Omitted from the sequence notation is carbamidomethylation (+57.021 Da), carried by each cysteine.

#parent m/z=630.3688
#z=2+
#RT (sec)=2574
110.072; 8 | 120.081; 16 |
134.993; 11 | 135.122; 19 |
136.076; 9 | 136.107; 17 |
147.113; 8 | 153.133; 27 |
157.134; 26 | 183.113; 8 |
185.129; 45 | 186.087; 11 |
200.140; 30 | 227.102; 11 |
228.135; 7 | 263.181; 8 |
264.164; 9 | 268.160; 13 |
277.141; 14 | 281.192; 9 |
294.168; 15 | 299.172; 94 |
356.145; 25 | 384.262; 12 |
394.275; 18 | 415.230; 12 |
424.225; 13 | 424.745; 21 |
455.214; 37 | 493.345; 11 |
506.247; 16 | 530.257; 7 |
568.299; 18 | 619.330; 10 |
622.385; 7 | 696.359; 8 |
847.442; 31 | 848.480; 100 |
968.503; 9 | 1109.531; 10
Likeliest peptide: LANLPEEVIQK(+6.02) - high
Chemical formula: C50[13C]6H96N14O18; Monoisotopic mass: 1258.7228 Da; Bond coverage: 8 of 10; Precursor neutral mass: 1258.723 Da; Order not shown by the fragments: L1-A2, P5-E6
Marked peaks: 848.48: y7, 299.17: b3, 185.13: b2, 455.21: internal-PEEV, 200.14: internal-NL-CO, 153.13: y1, 157.13: a2, 356.15: internal-PEE, 424.75: y7^2, 135.12: y1-H2O, 394.28: y3, 568.30: internal-PEEVI, 136.11: y1-NH3, 186.09: internal-AN, 227.10: internal-PE, 493.35: y4, 264.16: y2-NH3, 281.19: y2, 263.18: y2-H2O, 696.36: internal-PEEVIQ, 622.39: y5, 228.14: internal-NL

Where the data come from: Material from Mus musculus was analysed. Conditions of this sample: material: embryonic stem cells; silac mix: Tet1 FLAG IP (light) vs empty vector IP (heavy). Protease: trypsin. Instrument: LTQ Orbitrap Velos; fragmentation: HCD.